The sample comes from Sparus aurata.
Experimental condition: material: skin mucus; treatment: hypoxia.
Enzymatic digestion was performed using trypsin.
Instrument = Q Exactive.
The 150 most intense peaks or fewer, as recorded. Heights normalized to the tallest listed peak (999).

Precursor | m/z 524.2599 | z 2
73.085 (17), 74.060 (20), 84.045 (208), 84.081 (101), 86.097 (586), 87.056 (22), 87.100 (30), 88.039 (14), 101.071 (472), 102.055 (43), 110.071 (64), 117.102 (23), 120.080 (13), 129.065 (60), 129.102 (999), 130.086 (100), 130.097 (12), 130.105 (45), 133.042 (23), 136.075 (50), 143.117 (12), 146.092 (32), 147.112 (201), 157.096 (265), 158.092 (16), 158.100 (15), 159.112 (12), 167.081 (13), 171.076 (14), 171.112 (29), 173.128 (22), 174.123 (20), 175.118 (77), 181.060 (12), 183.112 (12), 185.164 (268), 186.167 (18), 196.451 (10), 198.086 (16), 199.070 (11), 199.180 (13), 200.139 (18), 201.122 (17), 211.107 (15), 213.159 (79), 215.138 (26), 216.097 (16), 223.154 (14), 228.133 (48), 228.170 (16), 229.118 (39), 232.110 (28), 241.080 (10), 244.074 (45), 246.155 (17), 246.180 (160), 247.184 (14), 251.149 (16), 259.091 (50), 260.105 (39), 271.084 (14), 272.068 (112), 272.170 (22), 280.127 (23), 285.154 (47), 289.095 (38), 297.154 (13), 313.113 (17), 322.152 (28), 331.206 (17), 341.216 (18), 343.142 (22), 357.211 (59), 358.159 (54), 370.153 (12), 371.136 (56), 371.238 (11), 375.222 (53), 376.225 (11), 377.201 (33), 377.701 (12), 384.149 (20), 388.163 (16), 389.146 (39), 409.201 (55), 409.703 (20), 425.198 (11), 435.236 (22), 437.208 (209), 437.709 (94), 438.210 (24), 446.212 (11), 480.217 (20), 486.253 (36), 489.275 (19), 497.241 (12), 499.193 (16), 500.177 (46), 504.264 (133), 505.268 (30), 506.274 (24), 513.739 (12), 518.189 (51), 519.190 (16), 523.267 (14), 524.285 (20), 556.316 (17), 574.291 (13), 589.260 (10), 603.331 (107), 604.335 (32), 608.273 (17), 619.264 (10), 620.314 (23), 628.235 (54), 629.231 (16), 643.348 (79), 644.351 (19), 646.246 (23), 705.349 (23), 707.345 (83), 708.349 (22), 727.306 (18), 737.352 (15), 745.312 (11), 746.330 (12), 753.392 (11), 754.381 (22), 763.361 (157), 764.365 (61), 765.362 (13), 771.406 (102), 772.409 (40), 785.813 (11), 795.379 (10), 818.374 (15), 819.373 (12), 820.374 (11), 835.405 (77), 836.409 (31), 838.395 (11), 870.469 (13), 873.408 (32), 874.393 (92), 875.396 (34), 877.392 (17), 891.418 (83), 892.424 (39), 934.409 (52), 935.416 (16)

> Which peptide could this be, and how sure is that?
GVQC(cam)VEEVK [confident, 99%]

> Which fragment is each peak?
129.102 a2, 101.071 imm(Q), 157.096 b2, 437.208 y7-H2O(2+), 84.045 imm(E-H2O), 147.112 y1, 246.180 y2, 763.361 y6, 504.264 y4, 603.331 y5, 84.081 imm(K-NH3), 130.086 y1-NH3, 437.709 y7-H2O(2+) iso1, 874.393 y7-NH3, 891.418 y7, 764.365 y6 iso1, 357.211 y3-H2O, 371.136 internal C(cam)VE-H2O, 358.159 internal VEE, 375.222 y3, 518.189 internal C(cam)VEE, 285.154 b3, 130.105 a2 iso1, 102.055 imm(E), 892.424 y7 iso1, 389.146 internal C(cam)VE, 486.253 y4-H2O, 875.396 y7-NH3 iso1, 604.335 y5 iso1, 873.408 y7-H2O, 505.268 y4 iso1, 438.210 y7-H2O(2+) iso2, 133.042 imm(C(cam)), 228.170 y2-H2O, 388.163 internal VQC(cam), 519.190 internal C(cam)VEE iso1, 158.100 b2 iso1, 247.184 y2 iso1, 765.362 y6 iso2, 746.330 y6-NH3, 446.212 y7(2+), 376.225 y3 iso1
Another precursor seems to contribute: IVQSNAIM(ox)R [z=2] - 175.118 y1, 213.159 b2, 322.152 y2, 341.216 b3, 435.236 y3, 506.274 y4, 620.314 y5, 707.345 y6, 835.405 y7